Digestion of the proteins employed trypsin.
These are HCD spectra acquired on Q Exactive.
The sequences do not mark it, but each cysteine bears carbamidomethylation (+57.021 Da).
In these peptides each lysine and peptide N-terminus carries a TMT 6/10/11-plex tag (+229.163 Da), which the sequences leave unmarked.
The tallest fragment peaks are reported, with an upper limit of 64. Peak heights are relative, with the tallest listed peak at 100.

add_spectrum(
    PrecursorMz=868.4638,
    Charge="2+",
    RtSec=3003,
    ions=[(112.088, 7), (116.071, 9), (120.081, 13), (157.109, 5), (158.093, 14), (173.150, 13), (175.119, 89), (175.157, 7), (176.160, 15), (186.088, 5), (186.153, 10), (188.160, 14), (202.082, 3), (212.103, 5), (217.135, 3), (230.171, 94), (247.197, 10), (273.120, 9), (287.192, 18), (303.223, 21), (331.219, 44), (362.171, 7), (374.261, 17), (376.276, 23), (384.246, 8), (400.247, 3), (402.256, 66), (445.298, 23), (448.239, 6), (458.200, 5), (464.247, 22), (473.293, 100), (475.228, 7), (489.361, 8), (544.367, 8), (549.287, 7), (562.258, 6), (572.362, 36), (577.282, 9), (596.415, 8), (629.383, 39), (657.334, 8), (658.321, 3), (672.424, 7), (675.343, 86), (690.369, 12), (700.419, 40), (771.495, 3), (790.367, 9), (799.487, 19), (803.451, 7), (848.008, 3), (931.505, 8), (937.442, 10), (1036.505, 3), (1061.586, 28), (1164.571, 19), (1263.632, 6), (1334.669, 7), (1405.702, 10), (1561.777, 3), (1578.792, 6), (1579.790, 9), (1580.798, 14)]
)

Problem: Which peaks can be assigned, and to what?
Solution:
112.088 → immonium R-NH3
120.081 → immonium F
157.109 → y1-H2O+
158.093 → y1-NH3+
175.119 → y1+
186.088 → int. NA
202.082 → int. SN
230.171 → whole tag
273.120 → y2-NH3+
303.223 → a1+
331.219 → b1+
362.171 → int. VFD
374.261 → a2+
384.246 → b2-H2O+
402.256 → b2+
445.298 → a3+
458.200 → y4-NH3+
473.293 → b3+
475.228 → y4+
544.367 → a4+
562.258 → y5+
572.362 → b4+
629.383 → b5+
657.334 → y6-H2O+
658.321 → y6-NH3+
672.424 → a6+
675.343 → y6+
700.419 → b6+
771.495 → a7+
790.367 → y7+
799.487 → b7+
937.442 → y8+
1036.505 → y9+
1061.586 → b9+
1164.571 → y11+
1263.632 → y12+
1334.669 → y13+
1405.702 → y14+

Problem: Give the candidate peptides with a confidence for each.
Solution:
1. TAAVGAVFDISNADR (prob. 0.99)

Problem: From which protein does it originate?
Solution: Creatine kinase M-type (Ckm, P07310), residues 327 to 341.

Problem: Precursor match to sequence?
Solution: The theoretical m/z is 868.4625, which gives an error of +1.6 ppm.